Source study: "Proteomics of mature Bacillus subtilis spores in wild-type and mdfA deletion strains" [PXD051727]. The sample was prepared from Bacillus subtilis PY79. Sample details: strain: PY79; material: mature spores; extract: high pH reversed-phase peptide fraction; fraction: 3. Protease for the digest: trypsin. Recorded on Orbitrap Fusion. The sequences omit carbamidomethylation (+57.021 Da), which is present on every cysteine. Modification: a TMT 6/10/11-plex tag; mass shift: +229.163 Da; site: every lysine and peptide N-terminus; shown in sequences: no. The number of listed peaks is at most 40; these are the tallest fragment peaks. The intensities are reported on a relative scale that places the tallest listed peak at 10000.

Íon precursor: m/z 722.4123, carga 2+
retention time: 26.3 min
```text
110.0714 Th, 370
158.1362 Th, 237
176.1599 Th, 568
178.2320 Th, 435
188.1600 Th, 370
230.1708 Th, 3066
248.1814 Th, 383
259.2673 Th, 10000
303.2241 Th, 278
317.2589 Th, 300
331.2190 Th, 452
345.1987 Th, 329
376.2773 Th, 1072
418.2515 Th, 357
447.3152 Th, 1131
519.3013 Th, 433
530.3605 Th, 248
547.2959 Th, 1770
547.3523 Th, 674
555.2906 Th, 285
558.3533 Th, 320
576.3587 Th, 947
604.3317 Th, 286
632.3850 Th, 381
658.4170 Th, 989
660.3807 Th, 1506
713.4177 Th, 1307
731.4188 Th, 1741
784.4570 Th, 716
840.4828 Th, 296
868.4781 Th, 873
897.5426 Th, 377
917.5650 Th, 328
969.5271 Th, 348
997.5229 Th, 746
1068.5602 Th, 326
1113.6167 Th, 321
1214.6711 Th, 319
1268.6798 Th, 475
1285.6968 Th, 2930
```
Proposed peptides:
* TSELAHEAK	very high, 99%
Mods: only the fixed ones; Molecular formula: C57[13C]8H108N14[15N]2O20; Theoretical neutral mass: 1442.8135 Da; From protein: D-alanyl-D-alanine carboxypeptidase DacF (dacF, P38422); Position in protein: 30-38; Observed mass: 1442.810 Da
Interpreted peaks: 110.07 H immonium, 230.17 intact tag, 303.22 a1, 331.22 b1, 376.28 y1, 418.25 b2, 447.32 y2, 519.30 a3, 547.30 b3, 558.35 y3-H2O, 576.36 y3, 632.39 a4, 660.38 b4, 713.42 y4, 731.42 b5, 784.46 y5, 840.48 a6, 868.48 b6, 897.54 y6, 969.53 a7, 997.52 b7, 1068.56 b8, 1113.62 y8